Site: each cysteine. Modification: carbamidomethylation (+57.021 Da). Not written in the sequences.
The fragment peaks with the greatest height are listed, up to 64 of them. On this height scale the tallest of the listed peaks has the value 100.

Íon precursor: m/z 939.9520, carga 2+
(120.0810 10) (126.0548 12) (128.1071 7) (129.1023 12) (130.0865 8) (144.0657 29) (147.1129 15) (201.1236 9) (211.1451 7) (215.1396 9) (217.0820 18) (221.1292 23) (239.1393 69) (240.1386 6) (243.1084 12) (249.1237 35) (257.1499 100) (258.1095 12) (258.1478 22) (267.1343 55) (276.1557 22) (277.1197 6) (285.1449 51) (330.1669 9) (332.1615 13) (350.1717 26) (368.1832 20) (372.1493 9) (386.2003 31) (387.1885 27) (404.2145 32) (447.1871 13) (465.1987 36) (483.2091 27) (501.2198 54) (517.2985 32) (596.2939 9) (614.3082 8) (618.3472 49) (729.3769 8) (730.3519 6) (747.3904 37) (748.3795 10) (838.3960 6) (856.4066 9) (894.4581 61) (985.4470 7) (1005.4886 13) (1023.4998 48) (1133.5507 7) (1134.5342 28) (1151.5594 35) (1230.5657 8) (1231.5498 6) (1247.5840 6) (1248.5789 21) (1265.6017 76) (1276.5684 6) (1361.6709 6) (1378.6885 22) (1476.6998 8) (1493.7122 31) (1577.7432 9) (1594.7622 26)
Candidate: (ac)-ELTDLNQEFETLQEK
Reliability: likely
Alternatives: none in contention
Neutral mass: 1877.889 Da
Peak labels: y1 = 147.1129, y2 = 276.1557, y3 = 404.2145, y4 = 517.2985, y5 = 618.3472, y6 = 747.3904, y7 = 894.4581, y8 = 1023.4998, y9 = 1151.5594, y10 = 1265.6017, y11 = 1378.6885, y12 = 1493.7122, y13 = 1594.7622, b2 = 285.1449, b4 = 501.2198, b5 = 614.3082, b7 = 856.4066, b8 = 985.4470, y1-H2O = 129.1023, y1-NH3 = 130.0865, y2-H2O = 258.1478, y3-H2O = 386.2003, y3-NH3 = 387.1885, y6-H2O = 729.3769, y8-H2O = 1005.4886, y9-H2O = 1133.5507, y9-NH3 = 1134.5342, y10-H2O = 1247.5840, y10-NH3 = 1248.5789, y11-NH3 = 1361.6709, y12-NH3 = 1476.6998, y13-NH3 = 1577.7432, b2-H2O = 267.1343, b3-H2O = 368.1832, b4-H2O = 483.2091, b5-H2O = 596.2939, b7-H2O = 838.3960, a1 = 144.0657, a2 = 257.1499, int. LT = 215.1396, int. TD = 217.0820, int. NQ = 243.1084, int. EF-CO = 249.1237, int. QE = 258.1095, int. EF = 277.1197, int. LTD = 330.1669, int. NQE = 372.1493, immonium F = 120.0810

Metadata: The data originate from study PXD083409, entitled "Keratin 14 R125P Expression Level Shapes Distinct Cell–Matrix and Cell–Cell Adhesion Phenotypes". Organism(s): Homo sapiens. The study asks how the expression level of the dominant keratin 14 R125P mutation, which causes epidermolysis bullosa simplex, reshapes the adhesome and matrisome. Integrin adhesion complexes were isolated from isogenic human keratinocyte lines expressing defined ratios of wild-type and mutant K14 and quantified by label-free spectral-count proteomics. Sample details: material: integrin adhesion complexes from keratinocytes; time: 72 h culture; extract: DTBP-crosslinked integrin adhesion complex isolation, in-gel trypsin digestion. Proteolysis: trypsin. Measured on Q Exactive HF.